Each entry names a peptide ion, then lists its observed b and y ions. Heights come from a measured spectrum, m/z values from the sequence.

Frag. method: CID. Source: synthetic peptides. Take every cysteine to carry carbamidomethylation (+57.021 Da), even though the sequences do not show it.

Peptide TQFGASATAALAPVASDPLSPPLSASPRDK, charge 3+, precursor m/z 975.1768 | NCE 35
377.182	2	b3
434.203	2	b4
485.769	1	y9²⁺
505.241	2	b5
515.294	2	y4
534.296	8	y10²⁺
577.812	2	y11²⁺
592.273	2	b6
602.326	2	y5
663.310	3	b7
673.363	1	y6
682.880	14	y13²⁺
740.394	2	y14²⁺
760.395	2	y7
764.357	3	b8
783.910	3	y15²⁺
819.428	3	y16²⁺
835.394	5	b9
868.963	2	y17²⁺
873.479	3	y8
906.432	4	b10
917.489	29	y18²⁺
953.007	21	y19²⁺
1009.549	20	y20²⁺
1019.516	3	b11
1045.068	30	y21²⁺
1067.584	3	y10
1080.587	30	y22²⁺
1090.553	6	b12
1131.110	53	y23²⁺
1154.616	2	y11
1166.629	31	y24²⁺
1187.605	1	b13
1210.145	45	y25²⁺
1245.664	18	y26²⁺
1267.700	2	y12
1274.174	52	y27²⁺
1331.695	1	b28²⁺
1347.708	100	y28²⁺
1357.711	2	b15
1364.753	8	y13
1389.209	2	b29²⁺
1559.770	2	b17

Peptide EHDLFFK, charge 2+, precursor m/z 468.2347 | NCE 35
294.181	25	y2
403.713	50	y6²⁺
441.250	50	y3
554.334	25	y4
669.361	100	y5

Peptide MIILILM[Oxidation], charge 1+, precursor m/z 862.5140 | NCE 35
279.137	6	y2
358.216	16	b3
392.221	12	y3
471.300	52	b4
505.305	13	y4
584.384	100	b5
618.390	12	y5
697.468	80	b6
731.474	4	y6

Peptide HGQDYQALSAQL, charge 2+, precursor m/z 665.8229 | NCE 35
260.160	12	y2
331.198	8	y3
400.670	6	b7²⁺
418.230	31	y4
438.173	2	b4
457.212	10	b8²⁺
500.728	14	b9²⁺
531.314	14	y5
536.246	13	b10²⁺
600.276	50	b11²⁺
601.237	12	b5
602.351	15	y6
729.295	15	b6
730.409	9	y7
800.332	19	b7
893.473	2	y8
913.416	100	b8
1000.448	35	b9
1071.485	34	b10

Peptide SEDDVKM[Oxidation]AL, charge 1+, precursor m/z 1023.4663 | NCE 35
332.109	3	b3
350.174	4	y3
447.136	11	b4
478.269	37	y4
546.204	49	b5
577.338	28	y5
674.299	19	b6
692.365	13	y6
807.392	22	y7
821.335	74	b7
892.372	100	b8